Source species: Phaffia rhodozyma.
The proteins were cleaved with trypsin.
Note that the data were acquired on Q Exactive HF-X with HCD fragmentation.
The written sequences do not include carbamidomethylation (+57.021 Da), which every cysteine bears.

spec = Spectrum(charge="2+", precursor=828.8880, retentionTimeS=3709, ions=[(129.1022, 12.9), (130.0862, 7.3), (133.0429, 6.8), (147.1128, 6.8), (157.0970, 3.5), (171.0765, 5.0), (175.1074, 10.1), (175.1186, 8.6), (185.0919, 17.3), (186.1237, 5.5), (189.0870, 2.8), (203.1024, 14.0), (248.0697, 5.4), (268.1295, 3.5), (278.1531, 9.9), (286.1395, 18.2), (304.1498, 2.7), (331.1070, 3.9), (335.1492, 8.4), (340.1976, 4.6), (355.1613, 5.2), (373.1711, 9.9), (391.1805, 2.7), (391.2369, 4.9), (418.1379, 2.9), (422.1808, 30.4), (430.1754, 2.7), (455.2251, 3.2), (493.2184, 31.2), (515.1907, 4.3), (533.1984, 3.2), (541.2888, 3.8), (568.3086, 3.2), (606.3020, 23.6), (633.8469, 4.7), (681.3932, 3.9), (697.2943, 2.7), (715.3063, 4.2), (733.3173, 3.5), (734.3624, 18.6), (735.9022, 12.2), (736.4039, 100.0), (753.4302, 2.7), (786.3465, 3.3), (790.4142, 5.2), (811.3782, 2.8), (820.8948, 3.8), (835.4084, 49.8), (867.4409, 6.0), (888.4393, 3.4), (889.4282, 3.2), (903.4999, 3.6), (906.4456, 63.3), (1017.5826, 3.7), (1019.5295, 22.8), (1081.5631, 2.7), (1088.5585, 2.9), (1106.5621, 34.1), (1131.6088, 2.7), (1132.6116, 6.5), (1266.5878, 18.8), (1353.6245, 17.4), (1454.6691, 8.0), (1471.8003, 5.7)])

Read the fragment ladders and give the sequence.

The precursor appears at m/z 828.8880 with charge 2+; its neutral mass is 1655.761 Da.

y ions, from the C-terminus, starting at water plus a proton (19.018):
y1 175.1186: +156.1008 = R
y2 335.1492: +160.0306 = C(+57.02)
y3 422.1808: +87.0316 = S
y4 493.2184: +71.0376 = A
y5 606.3020: +113.0836 = L/I
y6 734.3624: +128.0604 = Q
y7 835.4084: +101.0460 = T
y8 906.4456: +71.0372 = A
y9 1019.5295: +113.0839 = L/I
y10 1106.5621: +87.0326 = S
y11 1266.5878: +160.0257 = C(+57.02)
y12 1353.6245: +87.0367 = S
y13 1454.6691: +101.0446 = T
What is left from the last y ion to MH+: 202.10 = possibly T + T

The b series is read from the N-terminus and starts from a proton (1.007):
b2 203.1024: +202.0951 = possibly A + M, or T + T
b3 304.1498: +101.0474 = T
b4 391.1805: +87.0307 = S

That gives <gap 202.0951>TSCSLATQLASCR; these steps do not settle the rest. L = Leu or Ile.

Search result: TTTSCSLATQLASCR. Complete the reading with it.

202.0951: TT, 202.095 by calculation
The whole peptide comes to 1655.761 Da, against 1655.761 measured.

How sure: near certain
Labelled peaks:
m/z 906.4456: y8
m/z 835.4084: y7
m/z 1106.5621: y10
m/z 493.2184: y4
m/z 422.1808: y3
m/z 606.3020: y5
m/z 1019.5295: y9
m/z 1266.5878: y11
m/z 734.3624: y6
m/z 286.1395: b3-H2O
m/z 1353.6245: y12
m/z 185.0919: b2-H2O
m/z 203.1024: b2
m/z 175.1074: a2
m/z 373.1711: b4-H2O
m/z 175.1186: y1
m/z 335.1492: y2
m/z 1454.6691: y13
m/z 133.0429: imm. C(cam)
m/z 248.0697: SC internal
m/z 171.0765: TS-H2O internal
m/z 733.3173: b7-H2O
m/z 888.4393: y8-H2O
m/z 533.1984: b5-H2O
m/z 1088.5585: y10-H2O
m/z 189.0870: TS internal
m/z 391.1805: b4
m/z 304.1498: b3